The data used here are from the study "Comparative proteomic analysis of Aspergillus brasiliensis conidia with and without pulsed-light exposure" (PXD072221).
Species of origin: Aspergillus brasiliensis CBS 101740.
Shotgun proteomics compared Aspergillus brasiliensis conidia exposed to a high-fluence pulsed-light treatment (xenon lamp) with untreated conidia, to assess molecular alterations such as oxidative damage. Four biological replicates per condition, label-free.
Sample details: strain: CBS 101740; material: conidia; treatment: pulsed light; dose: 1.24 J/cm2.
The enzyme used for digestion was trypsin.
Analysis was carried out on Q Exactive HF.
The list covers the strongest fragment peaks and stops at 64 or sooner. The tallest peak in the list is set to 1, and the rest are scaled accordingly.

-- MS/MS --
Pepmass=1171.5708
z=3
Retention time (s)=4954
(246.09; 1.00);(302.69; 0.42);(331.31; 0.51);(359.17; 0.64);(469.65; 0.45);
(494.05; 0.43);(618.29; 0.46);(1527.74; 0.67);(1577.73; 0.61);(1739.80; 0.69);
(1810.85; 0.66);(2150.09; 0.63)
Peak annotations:
1739.80,y17+
1810.85,y18+ +A
2150.09,y21+ +LII
246.09,b2+ +NM
359.17,b3+ +I
618.29,b6+ +TGT
1577.73,y15-H2O+
Proposed peptide: NMITGTSQADC[Carbamidomethyl]AILIIASGTGEFEAGISKDGQTR (prob. 0.60)
Precursor neutral mass: 3511.691 Da